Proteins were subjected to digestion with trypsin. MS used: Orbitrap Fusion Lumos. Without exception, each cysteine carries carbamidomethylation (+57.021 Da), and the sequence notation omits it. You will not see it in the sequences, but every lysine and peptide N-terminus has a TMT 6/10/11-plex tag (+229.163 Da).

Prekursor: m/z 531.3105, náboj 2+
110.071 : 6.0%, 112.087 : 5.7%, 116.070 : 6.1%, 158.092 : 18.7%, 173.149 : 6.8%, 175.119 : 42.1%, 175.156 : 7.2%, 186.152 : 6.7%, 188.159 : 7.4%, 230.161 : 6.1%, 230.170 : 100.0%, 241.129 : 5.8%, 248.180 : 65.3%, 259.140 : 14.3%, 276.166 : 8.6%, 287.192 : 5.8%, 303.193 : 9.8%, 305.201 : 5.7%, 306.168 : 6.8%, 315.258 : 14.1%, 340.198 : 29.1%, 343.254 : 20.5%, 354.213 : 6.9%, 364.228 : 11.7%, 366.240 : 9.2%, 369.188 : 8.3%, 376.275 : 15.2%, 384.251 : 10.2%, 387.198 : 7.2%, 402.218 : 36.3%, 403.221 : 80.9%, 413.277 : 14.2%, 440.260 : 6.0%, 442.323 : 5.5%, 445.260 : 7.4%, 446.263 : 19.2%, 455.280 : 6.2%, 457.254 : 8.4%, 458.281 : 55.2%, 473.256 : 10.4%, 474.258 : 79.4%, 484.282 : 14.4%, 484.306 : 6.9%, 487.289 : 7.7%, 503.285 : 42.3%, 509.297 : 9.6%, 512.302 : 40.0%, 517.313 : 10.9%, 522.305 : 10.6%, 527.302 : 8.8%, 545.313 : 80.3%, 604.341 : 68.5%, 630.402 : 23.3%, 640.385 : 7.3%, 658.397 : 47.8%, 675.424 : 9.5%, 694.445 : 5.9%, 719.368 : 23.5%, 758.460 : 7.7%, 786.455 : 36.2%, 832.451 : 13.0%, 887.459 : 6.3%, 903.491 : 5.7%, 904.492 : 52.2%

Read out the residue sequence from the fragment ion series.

Precursor record: m/z 531.3105 | charge 2+ | neutral mass 1060.606 Da.

y-ion ladder, read starting at the C-terminus, from H2O plus a proton (19.018):
y1 175.119: +156.101 = R
y2 276.166: +101.047 = T
y4 517.313: +241.147 = a gap (could be L/I + Q, in either order)
y5 604.341: +87.028 = S
y6 719.368: +115.027 = D
The whole peptide (MH+) lies 342.25 above the last y ion, matching L/I with the terminal +229.16

b-ion series, N-terminus onward, starting at 1.007 (a proton):
b1 343.254: +342.247 = L/I with the terminal +229.16
b2 458.281: +115.027 = D
b3 545.313: +87.032 = S
b4 658.397: +113.084 = L/I
b5 786.455: +128.058 = Q
Last b -> MH+ - H2O (whole peptide): 257.15 = a gap (could be R + T, in either order)

The match is the peptide LDSLQTR. Its calculated mass is 1060.608 Da. The ladders do not distinguish L from I.

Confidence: secure, 98%
Fragment ions: imm. R-NH3 = 112.087, y1-NH3 = 158.092, y1 = 175.119, intact tag = 230.170, y2-NH3 = 259.140, y2 = 276.166, a1 = 315.258, b1 = 343.254, y3-NH3 = 387.198, b2 = 458.281, y4 = 517.313, prec-H2O^2+ = 522.305, b3-H2O = 527.302, b3 = 545.313, y5 = 604.341, a4 = 630.402, b4-H2O = 640.385, b4 = 658.397, y6 = 719.368, a5 = 758.460, b5 = 786.455